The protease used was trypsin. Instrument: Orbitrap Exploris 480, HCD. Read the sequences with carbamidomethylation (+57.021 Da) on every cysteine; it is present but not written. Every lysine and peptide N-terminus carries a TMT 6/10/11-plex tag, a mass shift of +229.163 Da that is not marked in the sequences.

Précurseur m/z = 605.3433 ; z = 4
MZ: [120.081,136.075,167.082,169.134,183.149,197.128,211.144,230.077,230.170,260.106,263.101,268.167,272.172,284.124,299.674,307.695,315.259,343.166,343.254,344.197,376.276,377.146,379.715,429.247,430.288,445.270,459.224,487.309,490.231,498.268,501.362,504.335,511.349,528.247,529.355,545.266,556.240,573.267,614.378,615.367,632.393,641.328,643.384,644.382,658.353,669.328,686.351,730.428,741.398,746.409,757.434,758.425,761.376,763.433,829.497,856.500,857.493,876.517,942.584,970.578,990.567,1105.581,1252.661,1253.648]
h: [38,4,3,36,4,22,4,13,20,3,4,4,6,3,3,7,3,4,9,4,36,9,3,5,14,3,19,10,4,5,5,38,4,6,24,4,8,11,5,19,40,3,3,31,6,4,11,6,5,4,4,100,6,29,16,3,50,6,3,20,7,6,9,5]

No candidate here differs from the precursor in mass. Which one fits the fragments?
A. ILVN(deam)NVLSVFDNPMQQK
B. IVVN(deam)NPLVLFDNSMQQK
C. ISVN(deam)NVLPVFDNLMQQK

The answer is C.

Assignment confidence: very high
What each peak is: 120.081 is immonium F; 169.134 is int. PV-CO; 183.149 is int. LP-CO; 197.128 is int. PV; 211.144 is int. LP; 230.077 is int. N(deam)N; 230.170 is whole tag; 260.106 is int. MQ; 263.101 is int. FD; 315.259 is a1; 343.254 is b1; 344.197 is int. PVF; 376.276 is y1; 377.146 is int. FDN; 430.288 is b2; 459.224 is int. PVFD; 487.309 is y2-NH3; 490.231 is int. FDNL; 501.362 is a3; 504.335 is y2; 511.349 is b3-H2O; 529.355 is b3; 573.267 is int. PVFDN; 614.378 is y3-H2O; 615.367 is y3-NH3; 632.393 is y3; 644.382 is b4; 686.351 is int. PVFDNL; 730.428 is a5; 741.398 is b5-NH3; 746.409 is y4-NH3; 758.425 is b5; 763.433 is y4; 829.497 is a6; 857.493 is b6; 876.517 is y5; 942.584 is a7; 970.578 is b7; 990.567 is y6; 1105.581 is y7; 1252.661 is y8